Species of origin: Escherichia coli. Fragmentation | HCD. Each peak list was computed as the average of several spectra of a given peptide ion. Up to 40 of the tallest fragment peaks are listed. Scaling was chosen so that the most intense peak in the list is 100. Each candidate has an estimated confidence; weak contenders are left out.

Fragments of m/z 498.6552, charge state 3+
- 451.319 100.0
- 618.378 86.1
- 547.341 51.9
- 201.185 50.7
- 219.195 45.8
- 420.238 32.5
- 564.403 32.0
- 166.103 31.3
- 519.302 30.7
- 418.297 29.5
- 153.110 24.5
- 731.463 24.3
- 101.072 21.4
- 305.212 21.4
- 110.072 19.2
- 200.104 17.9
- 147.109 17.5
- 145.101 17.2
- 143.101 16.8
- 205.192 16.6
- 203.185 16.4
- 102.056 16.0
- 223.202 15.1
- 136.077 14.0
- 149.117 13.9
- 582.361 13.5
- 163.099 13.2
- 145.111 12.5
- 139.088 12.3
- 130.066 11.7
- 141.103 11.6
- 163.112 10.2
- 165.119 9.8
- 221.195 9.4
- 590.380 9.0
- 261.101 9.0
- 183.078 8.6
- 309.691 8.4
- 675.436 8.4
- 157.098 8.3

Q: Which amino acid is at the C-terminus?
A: That is lysine (K).

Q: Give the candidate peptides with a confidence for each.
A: (+304.21)-LEAIAQIK(+304.21) [secure]

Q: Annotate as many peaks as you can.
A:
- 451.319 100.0 [y1]
- 618.378 86.1 [b3]
- 547.341 51.9 [b2]
- 201.185 50.7 [unassigned]
- 219.195 45.8 [unassigned]
- 420.238 32.5 [unassigned]
- 564.403 32.0 [y2]
- 166.103 31.3 [unassigned]
- 519.302 30.7 [unassigned]
- 418.297 29.5 [b1]
- 153.110 24.5 [unassigned]
- 731.463 24.3 [b4]
- 101.072 21.4 [Q immonium]
- 305.212 21.4 [tag ion]
- 110.072 19.2 [unassigned]
- 200.104 17.9 [unassigned]
- 147.109 17.5 [unassigned]
- 145.101 17.2 [unassigned]
- 143.101 16.8 [unassigned]
- 205.192 16.6 [unassigned]
- 203.185 16.4 [unassigned]
- 102.056 16.0 [E immonium]
- 223.202 15.1 [unassigned]
- 136.077 14.0 [unassigned]
- 149.117 13.9 [unassigned]
- 582.361 13.5 [unassigned]
- 163.099 13.2 [unassigned]
- 145.111 12.5 [unassigned]
- 139.088 12.3 [unassigned]
- 130.066 11.7 [unassigned]
- 141.103 11.6 [unassigned]
- 163.112 10.2 [unassigned]
- 165.119 9.8 [unassigned]
- 221.195 9.4 [unassigned]
- 590.380 9.0 [a3]
- 261.101 9.0 [unassigned]
- 183.078 8.6 [unassigned]
- 309.691 8.4 [unassigned]
- 675.436 8.4 [y3-NH3]
- 157.098 8.3 [unassigned]

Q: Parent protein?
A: Uncharacterized protein YhiI (yhiI, P37626), residues 88 to 95.